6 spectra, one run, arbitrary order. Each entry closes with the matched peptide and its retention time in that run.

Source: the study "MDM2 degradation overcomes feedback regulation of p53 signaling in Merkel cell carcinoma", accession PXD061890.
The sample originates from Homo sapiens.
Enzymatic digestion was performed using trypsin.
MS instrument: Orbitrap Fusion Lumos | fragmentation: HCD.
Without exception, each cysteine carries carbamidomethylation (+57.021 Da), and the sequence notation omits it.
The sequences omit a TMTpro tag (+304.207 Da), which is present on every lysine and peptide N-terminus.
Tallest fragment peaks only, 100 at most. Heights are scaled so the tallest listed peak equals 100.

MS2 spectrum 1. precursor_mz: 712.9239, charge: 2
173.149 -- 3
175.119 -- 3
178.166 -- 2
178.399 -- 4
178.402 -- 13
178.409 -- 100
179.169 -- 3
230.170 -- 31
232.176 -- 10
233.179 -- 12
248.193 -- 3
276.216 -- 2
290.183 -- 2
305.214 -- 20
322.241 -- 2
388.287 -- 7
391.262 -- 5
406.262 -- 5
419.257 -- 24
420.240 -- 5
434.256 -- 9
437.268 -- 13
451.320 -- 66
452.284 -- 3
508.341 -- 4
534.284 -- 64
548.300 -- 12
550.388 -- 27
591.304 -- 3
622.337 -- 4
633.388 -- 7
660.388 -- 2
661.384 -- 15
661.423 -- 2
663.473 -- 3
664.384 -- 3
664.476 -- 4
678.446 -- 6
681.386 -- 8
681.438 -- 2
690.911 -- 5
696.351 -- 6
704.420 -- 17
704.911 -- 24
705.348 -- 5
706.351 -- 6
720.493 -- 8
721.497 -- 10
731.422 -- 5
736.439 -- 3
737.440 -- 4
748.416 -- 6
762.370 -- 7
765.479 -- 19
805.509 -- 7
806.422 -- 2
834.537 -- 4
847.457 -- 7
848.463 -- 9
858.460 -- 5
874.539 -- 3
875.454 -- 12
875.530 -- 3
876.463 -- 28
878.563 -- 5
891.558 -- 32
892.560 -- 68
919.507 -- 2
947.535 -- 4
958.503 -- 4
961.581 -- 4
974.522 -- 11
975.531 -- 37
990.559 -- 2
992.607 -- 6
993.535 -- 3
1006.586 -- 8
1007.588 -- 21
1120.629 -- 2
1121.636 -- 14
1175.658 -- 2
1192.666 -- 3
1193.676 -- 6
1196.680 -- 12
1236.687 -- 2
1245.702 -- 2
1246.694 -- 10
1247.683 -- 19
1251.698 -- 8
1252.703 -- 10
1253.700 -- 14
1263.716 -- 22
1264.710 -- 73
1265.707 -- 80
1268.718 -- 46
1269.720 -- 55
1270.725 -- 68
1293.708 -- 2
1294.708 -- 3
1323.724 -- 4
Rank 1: NN[Deamidated]GNGLVK - 99%
Explained peaks:
* 305.214 = cleaved tag
* 391.262 = a1
* 419.257 = b1
* 451.320 = y1
* 534.284 = b2
* 550.388 = y2
* 591.304 = b3
* 663.473 = y3
* 705.348 = b4
* 720.493 = y4
* 762.370 = b5
* 834.537 = y5
* 847.457 = a6
* 874.539 = y6-NH3
* 875.454 = b6
* 891.558 = y6
* 974.522 = b7
* 1006.586 = y7
Elution time: 12.3 minutes

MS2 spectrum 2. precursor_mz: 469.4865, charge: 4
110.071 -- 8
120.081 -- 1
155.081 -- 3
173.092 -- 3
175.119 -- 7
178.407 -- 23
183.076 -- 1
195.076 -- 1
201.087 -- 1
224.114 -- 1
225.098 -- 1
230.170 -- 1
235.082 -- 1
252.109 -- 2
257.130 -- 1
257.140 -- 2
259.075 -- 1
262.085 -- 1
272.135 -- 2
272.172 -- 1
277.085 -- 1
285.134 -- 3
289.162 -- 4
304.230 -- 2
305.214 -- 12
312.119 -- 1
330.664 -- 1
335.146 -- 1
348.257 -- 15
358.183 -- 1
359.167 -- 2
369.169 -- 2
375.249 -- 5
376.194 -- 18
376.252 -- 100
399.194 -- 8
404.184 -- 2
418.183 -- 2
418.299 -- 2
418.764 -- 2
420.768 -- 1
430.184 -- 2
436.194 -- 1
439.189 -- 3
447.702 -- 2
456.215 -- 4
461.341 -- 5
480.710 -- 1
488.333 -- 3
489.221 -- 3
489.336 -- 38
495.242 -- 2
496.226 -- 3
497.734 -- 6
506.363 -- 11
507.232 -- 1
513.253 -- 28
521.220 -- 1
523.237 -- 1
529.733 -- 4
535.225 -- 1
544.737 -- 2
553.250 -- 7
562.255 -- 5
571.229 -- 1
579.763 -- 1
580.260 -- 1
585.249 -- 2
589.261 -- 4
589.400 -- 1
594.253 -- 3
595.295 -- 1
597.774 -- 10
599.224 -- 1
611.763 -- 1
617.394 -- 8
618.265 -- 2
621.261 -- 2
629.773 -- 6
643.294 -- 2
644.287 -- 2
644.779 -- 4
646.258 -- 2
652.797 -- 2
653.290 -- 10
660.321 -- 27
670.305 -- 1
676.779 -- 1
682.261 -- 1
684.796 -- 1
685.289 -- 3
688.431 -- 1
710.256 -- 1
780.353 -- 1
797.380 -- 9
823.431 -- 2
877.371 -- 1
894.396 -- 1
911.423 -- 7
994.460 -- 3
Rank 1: ALQAEM[Oxidation]NHFHSNR - 99%
Explained peaks:
* 110.071 = imm H
* 120.081 = imm F
* 173.092 = internal AE-CO
* 175.119 = y1
* 183.076 = internal AE-H2O
* 201.087 = internal AE
* 224.114 = internal NH-CO
* 225.098 = internal HS
* 252.109 = internal NH
* 257.130 = y4++
* 257.140 = internal HF-CO
* 259.075 = internal EM[Oxidation]-H2O
* 262.085 = internal M[Oxidation]N
* 272.135 = y2-NH3
* 277.085 = internal EM[Oxidation]
* 285.134 = internal HF
* 289.162 = y2
* 305.214 = cleaved tag
* 330.664 = y5++
* 348.257 = a1
* 358.183 = y3-H2O
* 359.167 = y3-NH3
* 376.194 = y3
* 376.252 = b1
* 399.194 = y6++
* 447.702 = y7-NH3++
* 456.215 = y7++
* 461.341 = a2
* 489.336 = b2
* 495.242 = y4-H2O
* 496.226 = y4-NH3
* 497.734 = y8-CH4SO++
* 513.253 = y4
* 521.220 = y8-NH3++
* 529.733 = y8++
* 562.255 = y9-CH4SO++
* 585.249 = y9-H2O++
* 589.400 = a3
* 594.253 = y9++
* 597.774 = y10-CH4SO++
* 617.394 = b3
* 621.261 = y10-NH3++
* 629.773 = y10++
* 643.294 = y5-NH3
* 660.321 = y5
* 684.796 = y11-H2O++
* 685.289 = y11-NH3++
* 688.431 = b4
* 780.353 = y6-NH3
* 797.380 = y6
* 894.396 = y7-NH3
* 911.423 = y7
* 994.460 = y8-CH4SO
Elution time: 7.8 minutes

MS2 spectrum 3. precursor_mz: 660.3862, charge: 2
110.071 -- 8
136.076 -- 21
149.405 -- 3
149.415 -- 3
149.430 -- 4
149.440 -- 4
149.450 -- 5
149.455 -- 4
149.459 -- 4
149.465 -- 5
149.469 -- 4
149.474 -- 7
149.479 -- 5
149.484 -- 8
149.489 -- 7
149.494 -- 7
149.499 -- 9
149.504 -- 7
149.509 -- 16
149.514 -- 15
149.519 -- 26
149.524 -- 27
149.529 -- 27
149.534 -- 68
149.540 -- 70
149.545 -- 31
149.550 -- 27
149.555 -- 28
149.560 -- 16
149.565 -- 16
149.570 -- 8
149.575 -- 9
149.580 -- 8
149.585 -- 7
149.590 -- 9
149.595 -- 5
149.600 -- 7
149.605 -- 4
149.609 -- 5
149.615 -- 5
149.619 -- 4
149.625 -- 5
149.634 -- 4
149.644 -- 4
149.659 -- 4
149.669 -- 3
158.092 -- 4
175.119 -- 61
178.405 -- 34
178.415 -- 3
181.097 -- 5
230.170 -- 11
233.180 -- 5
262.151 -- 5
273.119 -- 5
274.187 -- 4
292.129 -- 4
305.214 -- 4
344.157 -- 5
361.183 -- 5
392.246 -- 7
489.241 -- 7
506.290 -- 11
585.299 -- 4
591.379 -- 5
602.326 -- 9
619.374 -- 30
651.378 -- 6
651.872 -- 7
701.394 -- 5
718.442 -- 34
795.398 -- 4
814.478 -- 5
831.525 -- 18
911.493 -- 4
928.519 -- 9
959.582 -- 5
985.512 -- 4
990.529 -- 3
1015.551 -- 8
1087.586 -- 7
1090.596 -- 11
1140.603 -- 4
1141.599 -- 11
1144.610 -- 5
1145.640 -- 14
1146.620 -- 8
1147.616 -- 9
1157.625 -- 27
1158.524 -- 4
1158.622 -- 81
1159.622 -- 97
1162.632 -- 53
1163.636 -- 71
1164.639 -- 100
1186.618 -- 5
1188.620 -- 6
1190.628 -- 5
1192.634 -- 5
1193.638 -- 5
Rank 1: SNLVLQADR - 99%
Explained peaks:
* 158.092 = y1-NH3
* 175.119 = y1
* 273.119 = y2-NH3
* 305.214 = cleaved tag
* 344.157 = y3-NH3
* 361.183 = y3
* 392.246 = b1
* 489.241 = y4
* 506.290 = b2
* 585.299 = y5-NH3
* 591.379 = a3
* 602.326 = y5
* 619.374 = b3
* 651.378 = precursor-H2O++
* 651.872 = precursor-NH3++
* 701.394 = y6
* 718.442 = b4
* 814.478 = y7
* 831.525 = b5
* 911.493 = y8-NH3
* 928.519 = y8
* 959.582 = b6
* 1145.640 = b8
Elution time: 16.0 minutes

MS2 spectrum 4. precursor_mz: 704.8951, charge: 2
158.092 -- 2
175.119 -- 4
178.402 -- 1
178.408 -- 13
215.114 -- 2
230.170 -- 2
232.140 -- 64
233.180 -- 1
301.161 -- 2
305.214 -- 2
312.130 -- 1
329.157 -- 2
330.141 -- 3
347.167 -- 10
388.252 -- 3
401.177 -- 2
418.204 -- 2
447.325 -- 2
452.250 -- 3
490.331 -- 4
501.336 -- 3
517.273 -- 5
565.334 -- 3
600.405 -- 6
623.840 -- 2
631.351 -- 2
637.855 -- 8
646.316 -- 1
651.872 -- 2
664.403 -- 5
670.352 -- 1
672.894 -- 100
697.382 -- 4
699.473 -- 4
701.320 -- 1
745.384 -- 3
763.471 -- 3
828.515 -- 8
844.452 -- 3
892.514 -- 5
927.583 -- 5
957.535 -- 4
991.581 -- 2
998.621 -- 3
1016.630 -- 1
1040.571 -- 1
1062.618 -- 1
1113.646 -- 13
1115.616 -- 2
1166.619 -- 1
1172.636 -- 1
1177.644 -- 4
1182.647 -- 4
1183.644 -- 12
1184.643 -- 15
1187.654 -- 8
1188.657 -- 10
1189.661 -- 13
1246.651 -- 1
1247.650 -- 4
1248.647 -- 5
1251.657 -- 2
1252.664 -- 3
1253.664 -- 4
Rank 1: M[Oxidation]LVVEVAN[Deamidated]GR - 99%
Explained peaks:
* 158.092 = y1-NH3
* 175.119 = y1
* 215.114 = y2-NH3
* 232.140 = y2
* 305.214 = cleaved tag
* 329.157 = y3-H2O
* 330.141 = y3-NH3
* 347.167 = y3
* 401.177 = y4-NH3
* 418.204 = y4
* 452.250 = b1
* 501.336 = b2-CH4SO
* 517.273 = y5
* 565.334 = b2
* 600.405 = b3-CH4SO
* 646.316 = y6
* 664.403 = b3
* 672.894 = precursor-CH4SO++
* 699.473 = b4-CH4SO
* 745.384 = y7
* 763.471 = b4
* 828.515 = b5-CH4SO
* 844.452 = y8
* 892.514 = b5
* 927.583 = b6-CH4SO
* 957.535 = y9
* 991.581 = b6
* 998.621 = b7-CH4SO
* 1062.618 = b7
* 1113.646 = b8-CH4SO
* 1177.644 = b8
Elution time: 24.3 minutes

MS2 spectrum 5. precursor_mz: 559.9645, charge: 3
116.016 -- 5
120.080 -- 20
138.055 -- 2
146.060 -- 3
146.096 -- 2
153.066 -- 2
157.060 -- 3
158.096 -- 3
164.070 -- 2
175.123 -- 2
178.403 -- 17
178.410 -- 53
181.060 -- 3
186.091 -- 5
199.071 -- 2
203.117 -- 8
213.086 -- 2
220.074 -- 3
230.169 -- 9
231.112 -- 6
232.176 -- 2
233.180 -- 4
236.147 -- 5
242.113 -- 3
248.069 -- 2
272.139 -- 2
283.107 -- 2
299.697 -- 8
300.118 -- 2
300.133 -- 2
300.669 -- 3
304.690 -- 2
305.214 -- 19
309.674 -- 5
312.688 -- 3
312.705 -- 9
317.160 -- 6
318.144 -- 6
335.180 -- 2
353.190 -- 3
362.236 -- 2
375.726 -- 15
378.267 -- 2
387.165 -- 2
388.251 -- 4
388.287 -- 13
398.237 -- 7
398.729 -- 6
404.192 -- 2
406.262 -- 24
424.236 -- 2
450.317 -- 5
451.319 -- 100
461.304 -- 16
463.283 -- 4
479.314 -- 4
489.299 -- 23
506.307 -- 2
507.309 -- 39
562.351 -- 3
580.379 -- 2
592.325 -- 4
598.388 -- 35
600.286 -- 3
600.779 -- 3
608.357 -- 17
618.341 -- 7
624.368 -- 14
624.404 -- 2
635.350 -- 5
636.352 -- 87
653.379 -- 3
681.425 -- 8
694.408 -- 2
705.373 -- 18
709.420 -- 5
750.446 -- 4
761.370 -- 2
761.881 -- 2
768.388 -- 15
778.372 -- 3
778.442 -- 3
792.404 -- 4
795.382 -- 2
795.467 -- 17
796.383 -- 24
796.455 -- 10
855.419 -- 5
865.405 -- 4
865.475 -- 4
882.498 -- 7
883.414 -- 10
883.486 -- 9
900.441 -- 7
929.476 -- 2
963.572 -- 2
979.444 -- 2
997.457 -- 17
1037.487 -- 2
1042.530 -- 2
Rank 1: TTECSNT[Dehydrated]FK - 90%
Explained peaks:
* 120.080 = imm F
* 203.117 = internal T[Dehydrated]F-CO
* 220.074 = internal CS-CO
* 231.112 = internal T[Dehydrated]F
* 248.069 = internal CS
* 299.697 = y2++
* 305.214 = cleaved tag
* 378.267 = a1
* 398.237 = y4++
* 406.262 = b1
* 451.319 = y1
* 479.314 = a2
* 489.299 = b2-H2O
* 507.309 = b2
* 580.379 = y2-H2O
* 598.388 = y2
* 608.357 = a3
* 618.341 = b3-H2O
* 636.352 = b3
* 681.425 = y3
* 768.388 = a4
* 778.372 = b4-H2O
* 778.442 = y4-NH3
* 795.467 = y4
* 796.383 = b4
* 855.419 = a5
* 865.405 = b5-H2O
* 865.475 = y5-NH3
* 882.498 = y5
* 883.414 = b5
* 979.444 = b6-H2O
* 997.457 = b6
* 1042.530 = y6
Elution time: 11.1 minutes

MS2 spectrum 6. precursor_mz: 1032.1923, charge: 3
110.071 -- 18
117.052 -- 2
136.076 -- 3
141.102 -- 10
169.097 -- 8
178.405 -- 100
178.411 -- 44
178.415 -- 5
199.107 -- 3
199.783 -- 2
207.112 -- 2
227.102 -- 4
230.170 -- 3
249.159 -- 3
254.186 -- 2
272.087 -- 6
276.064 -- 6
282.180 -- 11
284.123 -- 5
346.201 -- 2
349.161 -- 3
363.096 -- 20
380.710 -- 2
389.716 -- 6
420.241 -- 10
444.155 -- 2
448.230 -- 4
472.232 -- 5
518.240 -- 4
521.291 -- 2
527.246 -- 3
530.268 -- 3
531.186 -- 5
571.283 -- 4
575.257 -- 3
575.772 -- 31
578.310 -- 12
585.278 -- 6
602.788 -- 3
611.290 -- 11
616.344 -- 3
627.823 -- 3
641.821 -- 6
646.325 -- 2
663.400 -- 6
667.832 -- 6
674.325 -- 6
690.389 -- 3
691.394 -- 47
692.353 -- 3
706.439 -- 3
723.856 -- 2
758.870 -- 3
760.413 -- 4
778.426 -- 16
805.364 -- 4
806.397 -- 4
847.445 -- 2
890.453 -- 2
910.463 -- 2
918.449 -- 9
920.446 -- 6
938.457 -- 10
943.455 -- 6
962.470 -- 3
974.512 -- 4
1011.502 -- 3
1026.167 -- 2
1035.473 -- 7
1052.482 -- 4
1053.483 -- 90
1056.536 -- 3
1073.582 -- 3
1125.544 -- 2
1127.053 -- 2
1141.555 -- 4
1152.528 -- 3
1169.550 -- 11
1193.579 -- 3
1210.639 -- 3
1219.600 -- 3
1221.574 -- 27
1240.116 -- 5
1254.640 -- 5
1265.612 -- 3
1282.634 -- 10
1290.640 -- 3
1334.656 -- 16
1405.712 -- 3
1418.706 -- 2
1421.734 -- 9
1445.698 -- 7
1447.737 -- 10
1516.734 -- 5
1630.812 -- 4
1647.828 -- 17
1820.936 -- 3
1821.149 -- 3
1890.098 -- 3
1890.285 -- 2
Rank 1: DTGISCDPALLPEPNHVMLNHLYAL - 99%
Explained peaks:
* 110.071 = imm H
* 136.076 = imm Y
* 141.102 = internal PA-CO
* 169.097 = internal PA
* 199.107 = internal PE-CO
* 227.102 = internal PE
* 276.064 = internal CD
* 282.180 = internal PAL
* 284.123 = internal DPA
* 349.161 = internal PNH
* 363.096 = internal SCD
* 420.241 = b1
* 444.155 = internal CDPA
* 448.230 = internal PNHV
* 521.291 = b2
* 575.257 = internal PEPNH
* 578.310 = b3
* 616.344 = y5
* 663.400 = a4
* 674.325 = internal PEPNHV
* 691.394 = b4
* 692.353 = internal PNHVML
* 760.413 = b5-H2O
* 778.426 = b5
* 910.463 = a6
* 920.446 = b6-H2O
* 938.457 = b6
* 974.512 = y8
* 1011.502 = b16++
* 1035.473 = b7-H2O
* 1053.483 = b7
* 1073.582 = y9
* 1193.579 = y21-H2O++
* 1210.639 = y10
* 1221.574 = b9
* 1240.116 = b20++
* 1334.656 = b10
* 1421.734 = y12
* 1447.737 = b11
* 1630.812 = y14-NH3
* 1647.828 = y14
Elution time: 81.1 minutes